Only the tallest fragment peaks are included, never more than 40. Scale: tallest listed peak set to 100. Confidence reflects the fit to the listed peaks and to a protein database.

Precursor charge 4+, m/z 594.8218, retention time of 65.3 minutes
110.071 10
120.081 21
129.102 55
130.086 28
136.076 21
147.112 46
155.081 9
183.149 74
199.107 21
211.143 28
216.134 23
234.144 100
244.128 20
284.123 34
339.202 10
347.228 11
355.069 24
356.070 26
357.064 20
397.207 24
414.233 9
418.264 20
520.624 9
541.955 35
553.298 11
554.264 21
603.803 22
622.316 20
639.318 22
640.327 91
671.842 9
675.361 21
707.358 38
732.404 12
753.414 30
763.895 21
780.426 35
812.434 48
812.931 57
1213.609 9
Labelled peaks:
147.112 y1
234.144 y2
347.228 y3
418.264 y4
671.842 y11++
707.358 y12++
763.895 y13++
812.434 y14++
541.955 y14+++
244.128 b2
414.233 b4
640.327 b6
753.414 b7
129.102 y1-H2O
130.086 y1-NH3
675.361 y12-CH4SO++
780.426 y14-CH4SO++
339.202 b3-H2O
397.207 b4-NH3
199.107 b4-NH3++
622.316 b6-H2O
216.134 a2
155.081 internal-GP
183.149 internal-IP-CO
211.143 internal-IP
284.123 internal-GPE
120.081 F immonium
136.076 Y immonium
812.931 y14++ isotope
Proposed peptide: DKLGPEIPLAM[+15.9949]DRFPYVALSK
Probability correct: 99%
Molecular formula: C109H174N26O31S | Calculated monoisotopic mass: 2375.2559 Da | Cleavages seen: 11 of 20 | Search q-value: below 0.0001 | Organism: Homo sapiens | Precursor neutral mass: 2375.258 Da | Order taken from the database: D1-K2, L3-G4, P5-E6, M11-V17

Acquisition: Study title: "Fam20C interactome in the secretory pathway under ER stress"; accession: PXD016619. Sampled organism(s): Homo sapiens. Recorded for this sample: strain: HepG2; material: cells; genotype: FLAG-tagged Fam20C overexpression; extract: anti-FLAG immunoprecipitation, in-gel digest. Digestion enzyme: trypsin. Fragmentation: HCD; instrument: Q Exactive.